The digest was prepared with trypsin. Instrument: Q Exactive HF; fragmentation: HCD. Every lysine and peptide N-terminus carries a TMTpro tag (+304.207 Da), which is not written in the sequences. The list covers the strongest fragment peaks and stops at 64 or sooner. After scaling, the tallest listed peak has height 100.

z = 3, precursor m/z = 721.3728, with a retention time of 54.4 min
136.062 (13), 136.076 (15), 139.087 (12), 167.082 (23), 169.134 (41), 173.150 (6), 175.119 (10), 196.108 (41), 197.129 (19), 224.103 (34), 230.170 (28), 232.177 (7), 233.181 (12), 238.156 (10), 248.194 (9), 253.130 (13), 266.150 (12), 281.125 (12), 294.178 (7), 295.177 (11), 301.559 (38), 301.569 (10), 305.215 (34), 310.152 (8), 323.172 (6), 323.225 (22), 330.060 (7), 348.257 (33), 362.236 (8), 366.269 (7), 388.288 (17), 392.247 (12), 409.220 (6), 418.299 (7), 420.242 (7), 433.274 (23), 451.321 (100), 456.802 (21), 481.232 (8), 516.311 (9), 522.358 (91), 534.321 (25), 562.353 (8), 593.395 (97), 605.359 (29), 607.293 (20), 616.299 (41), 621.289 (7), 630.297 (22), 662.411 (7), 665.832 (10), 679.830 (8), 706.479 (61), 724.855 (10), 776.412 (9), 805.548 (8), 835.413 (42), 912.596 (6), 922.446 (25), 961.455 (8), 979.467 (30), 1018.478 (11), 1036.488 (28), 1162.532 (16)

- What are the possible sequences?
  1. GATADDSGGGS(+79.97)PVLAAK: 0.99

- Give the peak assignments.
  internal PV-CO = 169.13, internal PV = 197.13, cleaved tag = 305.22, b1 = 362.24, b2 = 433.27, y1 = 451.32, b3-H2O = 516.31, y2 = 522.36, b3 = 534.32, y3 = 593.40, b4 = 605.36, y4 = 706.48, y5 = 805.55, b6 = 835.41, b7 = 922.45, b8-H2O = 961.46, b8 = 979.47, b9-H2O = 1018.48, b9 = 1036.49, b11-H3PO4 = 1162.53

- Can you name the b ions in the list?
  b1, b2, b3, b4, b6, b7, b8 and b9.

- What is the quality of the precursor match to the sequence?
  +2.4 ppm, based on a calculated m/z of 721.3711.